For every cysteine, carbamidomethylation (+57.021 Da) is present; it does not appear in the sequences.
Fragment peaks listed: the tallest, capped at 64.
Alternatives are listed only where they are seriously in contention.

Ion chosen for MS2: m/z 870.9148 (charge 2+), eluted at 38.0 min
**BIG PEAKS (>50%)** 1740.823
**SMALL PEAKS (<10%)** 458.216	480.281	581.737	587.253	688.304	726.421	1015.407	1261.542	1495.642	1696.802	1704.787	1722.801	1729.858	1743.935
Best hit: WRDETPDDFVFSVK
Reliability: fairly confident
Molecular formula: C80H113N19O25; Monoisotopic mass: 1739.8155 Da; Precursor error: -0.3 ppm; Intensity explained: 92%; Backbone bonds with an ion: 7 of 13; Taxon: Caulobacter vibrioides; Residues whose order the peaks leave open: W1-D3, P6-D8, F11-S12, V13-K14
Matched peaks: 1740.823 is parent+, 581.737 is b9++, 1015.407 is b8+, 1495.642 is b12+, 688.304 is b5+, 726.421 is y6+, 480.281 is y4+, 458.216 is b3+, 1261.542 is b10+, 587.253 is b4+

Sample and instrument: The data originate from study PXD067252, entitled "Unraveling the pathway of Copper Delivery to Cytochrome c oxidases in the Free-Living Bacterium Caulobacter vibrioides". Sample species: Caulobacter vibrioides NA1000. The peptides come from proteins digested with trypsin. Data acquired on timsTOF Pro.